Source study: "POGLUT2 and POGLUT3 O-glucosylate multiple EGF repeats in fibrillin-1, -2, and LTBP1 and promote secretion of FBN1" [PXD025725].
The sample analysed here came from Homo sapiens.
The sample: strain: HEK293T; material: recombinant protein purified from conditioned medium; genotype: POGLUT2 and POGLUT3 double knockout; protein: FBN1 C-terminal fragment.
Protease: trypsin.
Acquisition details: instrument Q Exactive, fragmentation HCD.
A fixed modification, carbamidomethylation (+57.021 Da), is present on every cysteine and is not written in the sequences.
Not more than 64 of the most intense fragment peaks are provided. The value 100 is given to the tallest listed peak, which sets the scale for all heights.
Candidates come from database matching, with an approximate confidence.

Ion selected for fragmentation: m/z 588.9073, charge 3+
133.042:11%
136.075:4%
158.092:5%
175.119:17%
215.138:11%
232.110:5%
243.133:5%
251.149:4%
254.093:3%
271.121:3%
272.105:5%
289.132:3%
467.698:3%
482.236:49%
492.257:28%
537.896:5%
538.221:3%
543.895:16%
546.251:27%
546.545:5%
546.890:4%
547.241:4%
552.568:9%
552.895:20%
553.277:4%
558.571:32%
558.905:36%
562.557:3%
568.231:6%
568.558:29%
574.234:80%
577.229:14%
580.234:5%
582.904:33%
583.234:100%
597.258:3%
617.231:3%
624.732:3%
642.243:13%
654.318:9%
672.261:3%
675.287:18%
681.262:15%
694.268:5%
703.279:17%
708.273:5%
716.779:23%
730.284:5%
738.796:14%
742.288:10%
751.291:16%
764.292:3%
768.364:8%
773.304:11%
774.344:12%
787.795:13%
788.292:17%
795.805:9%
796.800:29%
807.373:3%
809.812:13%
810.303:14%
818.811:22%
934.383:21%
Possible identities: not identified